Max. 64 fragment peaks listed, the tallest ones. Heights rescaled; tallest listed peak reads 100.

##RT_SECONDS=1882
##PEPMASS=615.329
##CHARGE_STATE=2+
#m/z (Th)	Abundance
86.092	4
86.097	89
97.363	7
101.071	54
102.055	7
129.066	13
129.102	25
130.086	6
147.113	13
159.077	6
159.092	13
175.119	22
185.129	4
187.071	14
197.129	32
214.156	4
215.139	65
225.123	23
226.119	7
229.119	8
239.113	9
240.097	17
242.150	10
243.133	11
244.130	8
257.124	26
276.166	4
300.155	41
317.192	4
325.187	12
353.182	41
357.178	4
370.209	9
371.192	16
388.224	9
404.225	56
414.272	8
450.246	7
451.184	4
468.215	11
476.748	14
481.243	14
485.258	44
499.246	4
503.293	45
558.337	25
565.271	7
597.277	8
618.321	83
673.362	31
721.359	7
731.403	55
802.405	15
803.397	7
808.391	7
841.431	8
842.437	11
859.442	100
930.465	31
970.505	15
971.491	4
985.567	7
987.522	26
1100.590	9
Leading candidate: EIQQIDVGATR
P(correct): 99%
Explained intensity: 57%
Bond coverage: 8 of 10
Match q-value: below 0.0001
Protein: Glutamine--fructose-6-phosphate aminotransferase [isomerizing] (glmS, A1AZN7)
Measured neutral mass: 1228.643 Da
Order taken from the database: E1-I2, G8-A9
Labelled peaks: 86.097 is imm L/I | 618.321 is y6 | 215.139 is a2 | 404.225 is y4 | 731.403 is y7 | 101.071 is imm Q | 503.293 is y5 | 485.258 is y9-18^2+ | 353.182 is b3-18 | 987.522 is y9 | 257.124 is internal QQ | 225.123 is b2-18 | 175.119 is y1 | 371.192 is b3 | 481.243 is b4-18 | 129.066 is internal GA | 243.133 is b2 | 842.437 is y8-17 | 242.150 is internal IQ | 370.209 is internal IQQ | 229.119 is internal ID | 102.055 is a1 | 357.178 is internal QID | 499.246 is b4 | 276.166 is y2 | 214.156 is internal IQ-28

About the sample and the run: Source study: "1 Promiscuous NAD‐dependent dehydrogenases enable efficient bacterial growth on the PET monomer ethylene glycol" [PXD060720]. The sample was taken from Paracoccus denitrificans SD1. Recorded for this sample: material: cells. Proteolysis: trypsin. The spectra come from Orbitrap Exploris 480, and fragmentation was by HCD.